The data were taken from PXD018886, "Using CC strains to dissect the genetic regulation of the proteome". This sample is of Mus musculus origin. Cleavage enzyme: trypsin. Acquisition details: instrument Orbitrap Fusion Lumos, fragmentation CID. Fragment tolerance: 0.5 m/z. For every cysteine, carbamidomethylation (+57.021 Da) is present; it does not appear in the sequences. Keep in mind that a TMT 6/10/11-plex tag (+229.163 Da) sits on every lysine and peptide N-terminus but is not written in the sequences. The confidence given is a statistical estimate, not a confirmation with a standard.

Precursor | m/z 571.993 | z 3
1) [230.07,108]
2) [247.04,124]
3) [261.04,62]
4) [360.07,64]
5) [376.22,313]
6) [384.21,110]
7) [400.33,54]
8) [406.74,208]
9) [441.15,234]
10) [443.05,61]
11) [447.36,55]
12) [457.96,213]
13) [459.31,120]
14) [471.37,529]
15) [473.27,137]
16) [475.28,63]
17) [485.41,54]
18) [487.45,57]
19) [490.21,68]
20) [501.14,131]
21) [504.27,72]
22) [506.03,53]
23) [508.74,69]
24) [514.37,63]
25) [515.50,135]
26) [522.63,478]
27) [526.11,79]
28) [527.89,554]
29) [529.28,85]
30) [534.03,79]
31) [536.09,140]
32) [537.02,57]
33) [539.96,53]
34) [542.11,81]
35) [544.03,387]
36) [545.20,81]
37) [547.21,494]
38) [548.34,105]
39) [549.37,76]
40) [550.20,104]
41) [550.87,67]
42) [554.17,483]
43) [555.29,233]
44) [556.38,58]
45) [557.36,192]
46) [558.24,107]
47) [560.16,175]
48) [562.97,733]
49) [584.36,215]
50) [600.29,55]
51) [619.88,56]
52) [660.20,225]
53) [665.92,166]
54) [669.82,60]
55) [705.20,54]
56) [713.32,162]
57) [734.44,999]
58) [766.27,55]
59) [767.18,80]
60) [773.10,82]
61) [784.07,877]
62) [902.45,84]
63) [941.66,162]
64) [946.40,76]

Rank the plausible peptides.
ADIALVELLYHVE, 0.99

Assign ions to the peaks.
- 247.04: y2
- 384.21: y3
- 547.21: y4
- 660.20: y5
- 902.45: y7
- 529.28: b3
- 600.29: b4
- 713.32: b5
- 406.74: b6²⁺
- 941.66: b7
- 471.37: b7²⁺
- 527.89: b8²⁺
- 665.92: b10²⁺
- 734.44: b11²⁺
- 784.07: b12²⁺
- 501.14: y8²⁺ or a3
- 584.36: b9²⁺ or y10-H2O²⁺
- 548.34: y4 M+1

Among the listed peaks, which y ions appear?
y2, y3, y4, y5 and y7.

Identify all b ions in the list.
b3, b4, b5, b6, b7, b8, b10, b11 and b12.

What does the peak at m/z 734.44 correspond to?
Ion b11²⁺ is the peak at m/z 734.44: the first 11 residues (ADIALVELLYH), charge 2+.